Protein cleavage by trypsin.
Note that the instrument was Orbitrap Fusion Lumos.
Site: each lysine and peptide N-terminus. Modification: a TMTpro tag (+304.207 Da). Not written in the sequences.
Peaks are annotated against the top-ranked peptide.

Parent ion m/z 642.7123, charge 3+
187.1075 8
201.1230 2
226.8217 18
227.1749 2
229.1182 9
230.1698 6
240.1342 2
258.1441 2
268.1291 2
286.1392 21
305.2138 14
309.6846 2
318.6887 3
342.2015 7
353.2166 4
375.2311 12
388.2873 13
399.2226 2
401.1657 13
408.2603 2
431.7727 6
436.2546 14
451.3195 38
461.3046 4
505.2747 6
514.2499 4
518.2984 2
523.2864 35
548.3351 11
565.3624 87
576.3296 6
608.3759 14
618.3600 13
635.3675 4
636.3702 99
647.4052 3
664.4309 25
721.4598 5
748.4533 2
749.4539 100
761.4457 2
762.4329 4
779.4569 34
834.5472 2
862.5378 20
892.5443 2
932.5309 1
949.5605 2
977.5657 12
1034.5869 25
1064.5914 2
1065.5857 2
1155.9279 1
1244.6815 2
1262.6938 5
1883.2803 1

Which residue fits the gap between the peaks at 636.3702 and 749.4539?
A gap of 113.0837 fits leucine or isoleucine (L/I), residue mass 113.0841.

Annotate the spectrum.
451.3195 y1 +K
565.3624 y2 +N
664.4309 y3 +V
779.4569 y4 +D
892.5443 y5 +L
949.5605 y6 +G
1064.5914 y7 +D
436.2546 b1 +M
523.2864 b2 +S
636.3702 b3 +I
749.4539 b4 +L
862.5378 b5 +L
977.5657 b6 +D
1034.5869 b7 +G
1262.6938 b9 +LD
548.3351 y2-17
647.4052 y3-17
761.4457 y4-18
762.4329 y4-17
932.5309 y6-17
505.2747 b2-18
618.3600 b3-18
1244.6815 b9-18
408.2603 a1
608.3759 a3
721.4598 a4
834.5472 a5
201.1230 internal SI
227.1749 internal IL
229.1182 internal LD
286.1392 internal LDG
342.2015 internal LLD
399.2226 internal LLDG
401.1657 internal DGLD
305.2138 whole tag
1065.5857 y7 M+1

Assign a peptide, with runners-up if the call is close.
MSILLDGLDVNK, probability 0.99